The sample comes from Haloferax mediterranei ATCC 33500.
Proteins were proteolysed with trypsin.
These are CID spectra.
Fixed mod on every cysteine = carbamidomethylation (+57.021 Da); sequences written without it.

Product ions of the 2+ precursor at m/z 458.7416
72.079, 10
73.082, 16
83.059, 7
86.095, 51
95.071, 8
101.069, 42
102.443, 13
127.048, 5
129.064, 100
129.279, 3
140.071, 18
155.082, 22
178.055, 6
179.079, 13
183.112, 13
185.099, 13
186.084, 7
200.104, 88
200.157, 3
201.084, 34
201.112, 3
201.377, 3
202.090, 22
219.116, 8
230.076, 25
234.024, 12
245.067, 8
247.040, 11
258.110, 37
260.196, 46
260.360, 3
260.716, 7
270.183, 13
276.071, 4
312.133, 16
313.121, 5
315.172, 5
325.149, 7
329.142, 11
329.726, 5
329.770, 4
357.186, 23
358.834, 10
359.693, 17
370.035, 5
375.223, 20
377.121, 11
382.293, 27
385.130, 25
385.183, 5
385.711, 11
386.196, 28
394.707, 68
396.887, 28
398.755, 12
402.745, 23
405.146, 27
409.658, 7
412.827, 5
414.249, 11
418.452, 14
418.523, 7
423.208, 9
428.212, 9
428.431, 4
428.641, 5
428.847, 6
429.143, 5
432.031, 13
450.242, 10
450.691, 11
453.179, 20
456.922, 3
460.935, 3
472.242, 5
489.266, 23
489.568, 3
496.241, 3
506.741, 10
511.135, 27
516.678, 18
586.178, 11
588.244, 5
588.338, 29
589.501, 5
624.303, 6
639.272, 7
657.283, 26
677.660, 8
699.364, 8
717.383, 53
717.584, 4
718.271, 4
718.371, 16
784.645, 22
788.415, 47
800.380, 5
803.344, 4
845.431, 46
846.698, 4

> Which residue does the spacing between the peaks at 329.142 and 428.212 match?
For a gap of 99.070, the match is valine (V), with residue mass 99.068.

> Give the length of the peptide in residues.
9 amino acid residues.

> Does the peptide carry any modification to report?
No, nothing to report.

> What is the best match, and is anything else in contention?
AGAEVNDIK 99%

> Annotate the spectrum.
* 72.08 = immonium V
* 86.10 = immonium L/I
* 101.07 = a2
* 129.06 = b2
* 200.10 = b3
* 230.08 = internal-ND
* 258.11 = internal-GAE
* 260.20 = y2
* 329.14 = b4
* 375.22 = y3
* 385.71 = y7-H2O++
* 386.20 = y7-NH3++
* 394.71 = y7++
* 428.21 = b5
* 472.24 = y4-NH3
* 489.27 = y4
* 588.34 = y5
* 639.27 = b7-H2O
* 657.28 = b7
* 699.36 = y6-H2O
* 717.38 = y6
* 788.42 = y7
* 845.43 = y8